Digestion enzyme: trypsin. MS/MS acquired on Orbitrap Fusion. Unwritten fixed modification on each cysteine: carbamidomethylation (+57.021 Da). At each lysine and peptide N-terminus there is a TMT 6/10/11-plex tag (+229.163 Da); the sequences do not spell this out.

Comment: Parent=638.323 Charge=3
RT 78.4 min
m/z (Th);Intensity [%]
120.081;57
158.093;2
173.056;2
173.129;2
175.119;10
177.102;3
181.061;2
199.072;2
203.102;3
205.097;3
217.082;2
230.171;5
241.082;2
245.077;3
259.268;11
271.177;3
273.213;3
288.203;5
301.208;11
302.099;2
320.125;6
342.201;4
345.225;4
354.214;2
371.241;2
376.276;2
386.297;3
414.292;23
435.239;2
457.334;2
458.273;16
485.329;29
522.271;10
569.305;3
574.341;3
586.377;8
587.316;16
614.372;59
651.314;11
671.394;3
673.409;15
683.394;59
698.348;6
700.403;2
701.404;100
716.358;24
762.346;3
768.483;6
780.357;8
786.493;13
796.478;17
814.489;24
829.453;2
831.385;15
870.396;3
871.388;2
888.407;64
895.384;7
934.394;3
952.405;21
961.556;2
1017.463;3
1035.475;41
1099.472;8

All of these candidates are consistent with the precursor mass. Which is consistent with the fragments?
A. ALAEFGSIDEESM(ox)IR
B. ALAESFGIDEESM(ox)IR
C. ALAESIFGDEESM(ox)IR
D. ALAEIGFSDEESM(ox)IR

The answer is C, ALAESIFGDEESM(ox)IR. Matching the b and y ions to the spectrum gives 11 for A, 12 for B, 16 for C and 11 for D.

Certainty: near certain, 99%
Peak annotations:
| m/z | ion |
|---|---|
| 175.119 | y1 |
| 288.203 | y2 |
| 435.239 | y3 |
| 522.271 | y4 |
| 651.314 | y5 |
| 780.357 | y6 |
| 895.384 | y7 |
| 952.405 | y8 |
| 1099.472 | y9 |
| 301.208 | b1 |
| 414.292 | b2 |
| 485.329 | b3 |
| 614.372 | b4 |
| 701.404 | b5 |
| 814.489 | b6 |
| 961.556 | b7 |
| 158.093 | y1-NH3 |
| 271.177 | y2-NH3 |
| 371.241 | y3-CH4SO |
| 458.273 | y4-CH4SO |
| 587.316 | y5-CH4SO |
| 716.358 | y6-CH4SO |
| 762.346 | y6-H2O |
| 831.385 | y7-CH4SO |
| 888.407 | y8-CH4SO |
| 934.394 | y8-H2O |
| 1035.475 | y9-CH4SO |
| 683.394 | b5-H2O |
| 796.478 | b6-H2O |
| 273.213 | a1 |
| 386.297 | a2 |
| 457.334 | a3 |
| 586.377 | a4 |
| 673.409 | a5 |
| 786.493 | a6 |
| 173.056 | internal GD |
| 177.102 | internal FG-CO |
| 199.072 | internal ES-H2O |
| 205.097 | internal FG |
| 217.082 | internal ES |
| 245.077 | internal DE |
| 302.099 | internal GDE |
| 320.125 | internal FGD |
| 120.081 | imm F |
| 230.171 | tag ion |